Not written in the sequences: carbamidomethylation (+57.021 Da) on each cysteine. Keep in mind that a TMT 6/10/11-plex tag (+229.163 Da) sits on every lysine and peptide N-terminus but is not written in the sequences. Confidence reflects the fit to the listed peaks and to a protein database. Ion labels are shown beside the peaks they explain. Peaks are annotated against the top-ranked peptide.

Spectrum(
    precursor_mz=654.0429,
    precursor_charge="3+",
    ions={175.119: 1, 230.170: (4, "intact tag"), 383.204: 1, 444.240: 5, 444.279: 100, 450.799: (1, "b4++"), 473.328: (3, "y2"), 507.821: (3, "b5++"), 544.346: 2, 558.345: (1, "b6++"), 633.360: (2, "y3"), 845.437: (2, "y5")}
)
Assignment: KELANTPDCPK
Confidence in the match: 90%
Mods: only the fixed ones
Chemical formula: C77[13C]12H149N18[15N]3O25S
Precursor error: +0.0 ppm
Intensity explained: 13%
Bonds covered: 5 of 10
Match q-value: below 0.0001
Protein: Phosphatidylinositol transfer protein beta isoform (Pitpnb, P53812)
Species: Rattus norvegicus
Precursor neutral mass: 1959.107 Da

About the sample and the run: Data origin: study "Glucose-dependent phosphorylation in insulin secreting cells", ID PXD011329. The sample comes from Rattus norvegicus. Conditions of this sample: strain: INS-1E; material: cell lysate; medium: Krebs-Ringer bicarbonate HEPES buffer; multiplexed conditions: high glucose 16.7 mM and low glucose 2.5 mM at 5, 30 and 60 min. Proteins were proteolysed with trypsin. Recorded on LTQ Orbitrap Elite.